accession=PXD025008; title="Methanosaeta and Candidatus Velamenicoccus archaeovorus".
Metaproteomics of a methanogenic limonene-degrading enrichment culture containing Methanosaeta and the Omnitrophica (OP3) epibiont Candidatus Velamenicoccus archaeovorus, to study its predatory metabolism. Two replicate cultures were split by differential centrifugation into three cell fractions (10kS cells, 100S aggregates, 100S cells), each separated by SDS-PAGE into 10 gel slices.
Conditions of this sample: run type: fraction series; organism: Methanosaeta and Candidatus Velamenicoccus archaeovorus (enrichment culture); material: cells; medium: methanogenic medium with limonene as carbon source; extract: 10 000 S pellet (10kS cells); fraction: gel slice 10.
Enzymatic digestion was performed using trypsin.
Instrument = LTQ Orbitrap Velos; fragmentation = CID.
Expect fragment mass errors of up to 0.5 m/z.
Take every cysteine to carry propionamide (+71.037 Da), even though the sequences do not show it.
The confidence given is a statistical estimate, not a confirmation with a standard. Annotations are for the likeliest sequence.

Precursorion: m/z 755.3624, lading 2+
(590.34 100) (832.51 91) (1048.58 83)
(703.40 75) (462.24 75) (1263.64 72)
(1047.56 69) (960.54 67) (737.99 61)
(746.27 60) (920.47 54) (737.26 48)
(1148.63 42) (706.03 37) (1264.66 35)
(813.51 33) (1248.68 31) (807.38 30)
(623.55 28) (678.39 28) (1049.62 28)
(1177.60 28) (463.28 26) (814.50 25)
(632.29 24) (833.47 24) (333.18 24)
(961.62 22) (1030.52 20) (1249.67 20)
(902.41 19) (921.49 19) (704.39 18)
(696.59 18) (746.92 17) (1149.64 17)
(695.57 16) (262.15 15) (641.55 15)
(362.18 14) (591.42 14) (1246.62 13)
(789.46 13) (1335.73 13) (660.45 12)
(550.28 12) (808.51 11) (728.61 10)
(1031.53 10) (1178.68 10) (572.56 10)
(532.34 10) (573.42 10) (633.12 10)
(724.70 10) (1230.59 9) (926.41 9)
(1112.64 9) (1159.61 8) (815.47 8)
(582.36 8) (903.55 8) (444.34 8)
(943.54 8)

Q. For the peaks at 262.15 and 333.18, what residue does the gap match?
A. gap=71.03; residue=alanine (A); residue mass=71.04

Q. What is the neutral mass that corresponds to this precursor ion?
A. Using (m/z − 1.00728) × 2, the mass is 1508.710 Da.

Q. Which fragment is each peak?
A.
y2 262.15
y3 333.18
b3 362.18
y4-H2O 444.34
y4 462.24
b4 463.28
b5-H2O 532.34
b5 550.28
y5 590.34
y5 M+1 591.42
y11++ 632.29
b6-H2O 660.45
b6 678.39
y6 703.40
y6 M+1 704.39
y12++ 706.03
prec-H2O++ 746.27
b7-H2O 789.46
b7 807.38
b7 M+1 808.51
y7 832.51
y7 M+1 833.47
b8-H2O 902.41
b8 920.47
b8 M+1 921.49
y8-NH3 943.54
y8 960.54
y8 M+1 961.62
b9-H2O or y9-NH3 1030.52
y9 1047.56
b9 1048.58
b9 M+1 1049.62
y10 1148.63
y10 M+1 1149.64
b10-H2O 1159.61
b10 1177.60
b10 M+1 1178.68
b11-H2O 1230.59
y11-NH3 1246.62
b11 1248.68
b11 M+1 1249.67
y11 1263.64
y11 M+1 1264.66
b12 1335.73

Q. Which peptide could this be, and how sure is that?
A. VFDTSQELQEASR
How sure: very high

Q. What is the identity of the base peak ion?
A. The m/z 590.34 peak is y5, meaning the last 5 residues (QEASR), charge 1+.

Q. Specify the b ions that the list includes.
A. b3, b4, b5, b6, b7, b8, b9, b10, b11 and b12.